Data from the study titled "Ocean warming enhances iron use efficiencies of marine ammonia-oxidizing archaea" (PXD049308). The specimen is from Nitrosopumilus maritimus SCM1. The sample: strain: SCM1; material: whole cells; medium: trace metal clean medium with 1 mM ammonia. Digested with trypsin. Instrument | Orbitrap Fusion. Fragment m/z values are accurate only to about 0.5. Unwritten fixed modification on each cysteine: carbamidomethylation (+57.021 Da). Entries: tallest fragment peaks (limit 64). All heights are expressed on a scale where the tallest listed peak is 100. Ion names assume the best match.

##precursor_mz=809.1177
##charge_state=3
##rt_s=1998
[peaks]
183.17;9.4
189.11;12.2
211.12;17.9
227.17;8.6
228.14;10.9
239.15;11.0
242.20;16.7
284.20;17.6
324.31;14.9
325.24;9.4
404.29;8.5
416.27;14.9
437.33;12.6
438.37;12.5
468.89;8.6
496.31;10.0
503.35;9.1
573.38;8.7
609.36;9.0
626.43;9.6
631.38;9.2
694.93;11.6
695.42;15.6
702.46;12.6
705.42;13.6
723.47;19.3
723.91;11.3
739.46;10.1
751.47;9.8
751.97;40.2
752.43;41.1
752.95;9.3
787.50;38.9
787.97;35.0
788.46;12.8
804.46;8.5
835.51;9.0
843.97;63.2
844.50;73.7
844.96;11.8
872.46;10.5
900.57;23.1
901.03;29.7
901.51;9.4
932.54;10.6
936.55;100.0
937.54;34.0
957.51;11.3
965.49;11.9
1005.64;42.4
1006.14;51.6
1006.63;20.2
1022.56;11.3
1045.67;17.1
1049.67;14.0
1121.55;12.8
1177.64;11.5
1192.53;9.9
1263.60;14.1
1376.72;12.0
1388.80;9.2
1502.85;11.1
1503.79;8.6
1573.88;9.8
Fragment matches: y3 = 404.29, y4 = 503.35, y5 = 631.38, y6 = 702.46, y8 = 936.55, y8++ = 468.89, y9 = 1049.67, y11 = 1177.64, y13 = 1388.80, y13++ = 694.93, y14++ = 723.47, y15 = 1502.85, y15++ = 751.97, y16 = 1573.88, y16++ = 787.50, y17++ = 843.97, y18++ = 900.57, y19++ = 957.51, y20++ = 1005.64, b2 = 189.11, b4 = 416.27, b6 = 626.43, b7 = 739.46, b15 = 1376.72, b3-H2O = 284.20, b5-NH3 = 496.31, b6-NH3 = 609.36, y8 iso1 = 937.54, y15 iso1 = 1503.79
Best hit: STLNPLIIAGGPNGALPHAQVTQR (confident, 99%)
Elemental formula: C106H177N33O32; Precursor mass error: +3.1 ppm; Matched intensity: 50%; Cleavages seen: 16 of 23; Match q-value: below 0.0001; Protein: Peptidase M24 (Nmar_1724, A9A2U3); Residues: 180-203; Organism: Nitrosopumilus maritimus